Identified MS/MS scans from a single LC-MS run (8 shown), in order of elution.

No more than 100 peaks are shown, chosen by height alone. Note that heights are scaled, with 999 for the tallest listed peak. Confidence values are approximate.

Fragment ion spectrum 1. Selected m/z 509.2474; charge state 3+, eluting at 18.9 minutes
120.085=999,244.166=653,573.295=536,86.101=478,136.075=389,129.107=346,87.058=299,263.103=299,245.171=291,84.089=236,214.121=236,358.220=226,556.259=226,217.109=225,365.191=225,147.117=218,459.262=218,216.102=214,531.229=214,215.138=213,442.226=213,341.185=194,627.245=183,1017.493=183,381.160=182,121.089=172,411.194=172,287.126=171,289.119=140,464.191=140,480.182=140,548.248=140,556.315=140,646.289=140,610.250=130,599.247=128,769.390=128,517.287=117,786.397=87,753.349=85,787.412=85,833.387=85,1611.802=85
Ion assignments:
- y1, 147.12
- y2, 244.17
- y3, 358.22
- y4, 459.26
- y5, 573.30
- y7, 786.40
- b2, 263.10
- b4, 464.19
- b5, 627.25
- y1-H2O, 129.11
- y3-NH3, 341.19
- y4-NH3, 442.23
- y5-NH3, 556.26
- y7-NH3, 769.39
- a1, 120.09
- a5, 599.25
- internal NV, 214.12
- internal NT, 216.10
- internal DSNY, 480.18
- immonium N, 87.06
- immonium Y, 136.08
- a1+i, 121.09
- y7+i, 787.41
Rank 1: FDSNYLNVNTNPK (confident)
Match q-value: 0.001 | Order not shown by the fragments: F1-D2, S3-N4, N7-V8

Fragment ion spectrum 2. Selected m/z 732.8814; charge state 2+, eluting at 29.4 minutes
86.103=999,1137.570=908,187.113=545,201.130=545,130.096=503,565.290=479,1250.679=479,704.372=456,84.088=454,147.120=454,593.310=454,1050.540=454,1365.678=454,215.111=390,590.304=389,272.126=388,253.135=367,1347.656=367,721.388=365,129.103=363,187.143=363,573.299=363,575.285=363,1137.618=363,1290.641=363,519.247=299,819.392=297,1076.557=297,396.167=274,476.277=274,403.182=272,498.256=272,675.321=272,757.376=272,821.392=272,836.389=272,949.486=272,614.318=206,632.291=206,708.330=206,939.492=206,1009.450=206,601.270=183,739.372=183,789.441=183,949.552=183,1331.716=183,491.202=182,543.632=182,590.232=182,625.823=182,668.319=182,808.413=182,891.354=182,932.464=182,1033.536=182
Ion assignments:
- y5, 565.29
- y6, 721.39
- y8, 949.49
- y9, 1050.54
- y10, 1137.57
- y11(2+), 625.82
- y12, 1365.68
- y1-H2O, 129.10
- y6-NH3, 704.37
- y7-NH3, 819.39
- y8-NH3, 932.46
- y12-H2O, 1347.66
- b5-H2O, 498.26
Rank 1: VDLSTIDRPSSFK (confident)
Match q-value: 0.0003 | Order not shown by the fragments: I6-D7, P9-K13

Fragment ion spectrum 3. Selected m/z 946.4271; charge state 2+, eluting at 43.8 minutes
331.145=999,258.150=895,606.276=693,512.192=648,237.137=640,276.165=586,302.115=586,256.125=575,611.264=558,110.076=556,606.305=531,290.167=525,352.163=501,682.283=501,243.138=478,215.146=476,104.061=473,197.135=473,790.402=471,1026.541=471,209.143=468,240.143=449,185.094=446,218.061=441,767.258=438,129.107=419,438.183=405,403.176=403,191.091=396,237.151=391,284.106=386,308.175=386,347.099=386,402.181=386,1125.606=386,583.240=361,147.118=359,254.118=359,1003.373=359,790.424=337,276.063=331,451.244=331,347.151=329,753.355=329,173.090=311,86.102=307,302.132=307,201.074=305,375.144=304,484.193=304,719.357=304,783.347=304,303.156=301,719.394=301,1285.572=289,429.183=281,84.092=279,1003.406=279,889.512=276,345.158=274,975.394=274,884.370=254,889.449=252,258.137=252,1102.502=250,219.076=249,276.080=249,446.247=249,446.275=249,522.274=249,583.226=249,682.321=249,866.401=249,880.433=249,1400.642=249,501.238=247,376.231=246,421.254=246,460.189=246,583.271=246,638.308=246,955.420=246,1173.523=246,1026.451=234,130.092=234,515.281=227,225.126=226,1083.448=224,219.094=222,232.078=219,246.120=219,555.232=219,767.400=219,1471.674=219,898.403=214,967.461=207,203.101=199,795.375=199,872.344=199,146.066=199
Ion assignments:
- y1, 147.12
- y2, 276.17
- y4, 446.25
- y5, 606.31
- y6, 719.39
- y7, 790.40
- y8, 889.51
- y9, 1026.54
- y10, 1125.61
- y12, 1400.64
- y13, 1471.67
- b2, 219.08
- b7, 767.26
- b9, 1003.41
- b10, 1102.50
- b11, 1173.52
- y2-H2O, 258.15
- b2-H2O, 201.07
- b3-H2O, 302.12
- b4-H2O, 403.18
- a2, 191.09
- a9, 975.39
- internal HVA, 308.18
- internal IC(cam)G, 331.15
- internal AIC(cam), 345.16
- internal AC(cam)D, 347.10
- internal DVH, 352.16
- internal AIC(cam)G, 402.18
- internal HVAI, 421.25
- internal C(cam)GIE, 460.19
- internal C(cam)DVH, 512.19
Rank 1: MSTTAC(cam)DVHVAIC(cam)GIEK (confident)
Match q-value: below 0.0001 | Order not shown by the fragments: M1-S2, C6-D7, G14-I15

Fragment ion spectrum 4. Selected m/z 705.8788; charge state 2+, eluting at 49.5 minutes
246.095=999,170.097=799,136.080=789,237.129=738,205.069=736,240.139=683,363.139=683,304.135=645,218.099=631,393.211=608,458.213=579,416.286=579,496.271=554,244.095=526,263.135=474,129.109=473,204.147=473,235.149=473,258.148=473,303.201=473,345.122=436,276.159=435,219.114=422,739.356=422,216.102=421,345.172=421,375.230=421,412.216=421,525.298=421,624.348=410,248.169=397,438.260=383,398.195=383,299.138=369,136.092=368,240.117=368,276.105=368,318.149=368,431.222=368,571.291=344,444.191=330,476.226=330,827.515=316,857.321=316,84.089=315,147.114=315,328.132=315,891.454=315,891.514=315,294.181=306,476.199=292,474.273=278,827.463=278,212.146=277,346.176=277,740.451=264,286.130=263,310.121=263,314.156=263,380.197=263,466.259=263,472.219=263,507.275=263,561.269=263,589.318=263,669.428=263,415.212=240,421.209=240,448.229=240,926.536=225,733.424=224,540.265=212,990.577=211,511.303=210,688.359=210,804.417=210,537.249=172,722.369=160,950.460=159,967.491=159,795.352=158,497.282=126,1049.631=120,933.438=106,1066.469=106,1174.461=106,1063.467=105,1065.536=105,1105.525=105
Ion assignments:
- y1, 147.11
- y3, 303.20
- y4, 416.29
- y7, 733.42
- y9, 891.51
- y10, 990.58
- b3, 258.15
- b4, 421.21
- y7-CH4SO, 669.43
- b3-H2O, 240.14
- b6-H2O, 589.32
- a4, 393.21
Rank 1: VGTYVSAGM(ox)ILVGK (probable)
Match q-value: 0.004 | Order not shown by the fragments: V1-T3, S6-A7, G8-I10, V12-G13

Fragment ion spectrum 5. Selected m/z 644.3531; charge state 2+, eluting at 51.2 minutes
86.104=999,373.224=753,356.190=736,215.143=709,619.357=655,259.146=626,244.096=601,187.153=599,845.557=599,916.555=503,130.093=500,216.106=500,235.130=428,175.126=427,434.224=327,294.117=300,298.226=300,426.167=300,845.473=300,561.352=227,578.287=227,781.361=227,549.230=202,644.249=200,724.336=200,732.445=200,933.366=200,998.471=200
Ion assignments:
- y1, 175.13
- y3, 373.22
- y5, 619.36
- y6, 732.45
- y7, 845.56
- y8, 916.56
- b2, 244.10
- y2-NH3, 259.15
- y3-NH3, 356.19
- b4-NH3, 426.17
- a2, 216.11
Rank 1: NEQAIIFVPTR (confident)
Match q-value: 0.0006 | Order not shown by the fragments: N1-E2, F7-V8, P9-T10

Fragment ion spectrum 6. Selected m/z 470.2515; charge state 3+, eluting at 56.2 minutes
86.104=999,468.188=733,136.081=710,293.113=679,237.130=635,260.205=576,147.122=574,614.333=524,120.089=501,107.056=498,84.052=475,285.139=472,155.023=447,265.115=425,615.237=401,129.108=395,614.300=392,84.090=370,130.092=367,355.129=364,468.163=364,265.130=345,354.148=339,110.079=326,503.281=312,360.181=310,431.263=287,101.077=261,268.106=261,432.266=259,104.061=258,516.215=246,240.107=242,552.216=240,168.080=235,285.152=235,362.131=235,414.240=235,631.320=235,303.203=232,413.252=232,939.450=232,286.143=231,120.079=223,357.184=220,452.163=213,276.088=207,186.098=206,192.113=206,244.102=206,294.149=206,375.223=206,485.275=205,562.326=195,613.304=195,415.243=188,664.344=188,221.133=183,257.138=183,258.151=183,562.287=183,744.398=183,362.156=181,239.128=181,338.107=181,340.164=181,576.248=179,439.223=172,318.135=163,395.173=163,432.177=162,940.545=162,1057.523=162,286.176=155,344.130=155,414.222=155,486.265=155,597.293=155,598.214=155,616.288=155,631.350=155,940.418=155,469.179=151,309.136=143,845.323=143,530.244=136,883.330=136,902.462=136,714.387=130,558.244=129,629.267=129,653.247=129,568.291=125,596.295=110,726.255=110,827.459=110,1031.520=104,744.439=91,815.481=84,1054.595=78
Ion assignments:
- y2, 260.21
- y3, 375.22
- y4, 503.28
- y5, 631.35
- y6, 744.44
- y7, 815.48
- y8, 902.46
- y9, 1031.52
- y1-NH3, 130.09
- y4-H2O, 485.28
- y4-NH3, 486.27
- y5-NH3, 614.30
- b3-H2O, 360.18
- b5-H2O, 576.25
Rank 1: LTYESALQQDLK (probable)
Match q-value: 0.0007 | Order not shown by the fragments: L1-Y3, L11-K12

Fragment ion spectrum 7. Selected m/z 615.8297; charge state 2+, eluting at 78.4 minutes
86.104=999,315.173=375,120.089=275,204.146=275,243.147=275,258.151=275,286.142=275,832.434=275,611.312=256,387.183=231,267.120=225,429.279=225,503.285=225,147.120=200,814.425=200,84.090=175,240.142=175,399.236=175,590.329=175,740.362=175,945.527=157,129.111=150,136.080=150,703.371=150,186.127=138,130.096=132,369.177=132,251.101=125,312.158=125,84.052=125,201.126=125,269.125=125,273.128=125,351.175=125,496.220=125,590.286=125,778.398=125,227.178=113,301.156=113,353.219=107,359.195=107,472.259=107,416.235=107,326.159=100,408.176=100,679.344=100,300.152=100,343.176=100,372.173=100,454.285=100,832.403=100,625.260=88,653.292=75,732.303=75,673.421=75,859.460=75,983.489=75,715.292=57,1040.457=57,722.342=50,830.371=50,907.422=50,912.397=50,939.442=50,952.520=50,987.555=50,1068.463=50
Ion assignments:
- y5, 503.29
- y6, 590.33
- y7, 703.37
- y8, 832.43
- y9, 945.53
- b3, 286.14
- b4, 399.24
- y2-H2O, 186.13
- y3-H2O, 315.17
- y8-H2O, 814.43
- a3, 258.15
- internal GLE, 300.15
- internal EISG, 387.18
Rank 1: GDIIEISGLEGK (probable)
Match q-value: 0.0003 | Order not shown by the fragments: G1-I3, G8-K12

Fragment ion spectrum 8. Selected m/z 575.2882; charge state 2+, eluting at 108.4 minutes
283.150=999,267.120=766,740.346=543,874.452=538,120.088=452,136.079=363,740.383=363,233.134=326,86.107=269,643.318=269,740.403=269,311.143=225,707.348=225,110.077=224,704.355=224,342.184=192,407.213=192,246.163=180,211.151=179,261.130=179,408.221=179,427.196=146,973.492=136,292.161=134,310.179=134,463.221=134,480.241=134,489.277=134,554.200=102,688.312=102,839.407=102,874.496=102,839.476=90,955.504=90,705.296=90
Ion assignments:
- y4, 480.24
- y5, 643.32
- y6, 740.38
- y7, 839.41
- b2, 311.14
- y4-NH3, 463.22
- a1, 136.08
- a2, 283.15
Rank 1: YFVPYFGTR (confident)
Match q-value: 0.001 | Order not shown by the fragments: Y1-F2, F6-R9

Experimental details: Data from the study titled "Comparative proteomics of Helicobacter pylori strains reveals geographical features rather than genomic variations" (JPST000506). Conditions of this sample: organism: Helicobacter pylori. Proteins were subjected to digestion with trypsin.